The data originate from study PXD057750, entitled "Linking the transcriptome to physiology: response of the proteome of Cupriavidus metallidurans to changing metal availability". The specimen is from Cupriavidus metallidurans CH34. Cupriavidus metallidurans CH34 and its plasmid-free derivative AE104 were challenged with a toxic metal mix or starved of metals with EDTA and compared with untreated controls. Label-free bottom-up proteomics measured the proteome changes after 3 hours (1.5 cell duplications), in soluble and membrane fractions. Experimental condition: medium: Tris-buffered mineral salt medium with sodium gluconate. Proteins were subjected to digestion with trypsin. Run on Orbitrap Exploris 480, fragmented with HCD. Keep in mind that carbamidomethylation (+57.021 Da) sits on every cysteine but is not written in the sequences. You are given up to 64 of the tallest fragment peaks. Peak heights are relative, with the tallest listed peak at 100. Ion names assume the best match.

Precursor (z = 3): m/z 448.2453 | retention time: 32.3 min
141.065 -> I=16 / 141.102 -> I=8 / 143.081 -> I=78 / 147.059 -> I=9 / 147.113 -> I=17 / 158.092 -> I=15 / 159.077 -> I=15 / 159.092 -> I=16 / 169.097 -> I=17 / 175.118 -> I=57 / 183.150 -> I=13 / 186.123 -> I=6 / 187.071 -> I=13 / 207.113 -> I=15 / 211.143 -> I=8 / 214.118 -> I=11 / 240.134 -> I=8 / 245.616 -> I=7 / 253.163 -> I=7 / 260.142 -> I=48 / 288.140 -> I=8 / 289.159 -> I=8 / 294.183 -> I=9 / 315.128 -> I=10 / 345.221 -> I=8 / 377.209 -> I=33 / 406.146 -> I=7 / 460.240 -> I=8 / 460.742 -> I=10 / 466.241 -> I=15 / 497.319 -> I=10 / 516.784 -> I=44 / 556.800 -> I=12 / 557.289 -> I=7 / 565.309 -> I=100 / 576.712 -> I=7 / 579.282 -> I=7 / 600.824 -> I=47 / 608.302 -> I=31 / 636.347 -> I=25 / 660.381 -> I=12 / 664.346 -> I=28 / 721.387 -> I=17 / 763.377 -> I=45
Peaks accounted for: {"175.118": "y1 +R", "466.241": "y4 +GAY", "763.377": "y7 +PAE", "460.240": "y8 2+ +R", "516.784": "y9 2+ +L", "565.309": "y10 2+ +P", "377.209": "y10 3+", "600.824": "y11 2+ +A", "636.347": "y12 2+ +A", "143.081": "b2 +AA", "214.118": "b3 +A", "158.092": "y1-NH3", "556.800": "y10-NH3 2+", "660.381": "b7-NH3", "186.123": "a3", "141.102": "int AP-CO", "159.077": "int EG-CO", "169.097": "int AP", "183.150": "int PL-CO", "187.071": "int EG", "211.143": "int PL", "240.134": "int AAP"}
Rank 1: AAAPLRPAEGAYR (prob. 0.99)
Chemical formula: C59H95N19O17
Protein: Cytidylate kinase (cmk, Q1LQG9)
Taxon: Cupriavidus metallidurans
Residues the ladder does not order: P7-E9, G10-Y12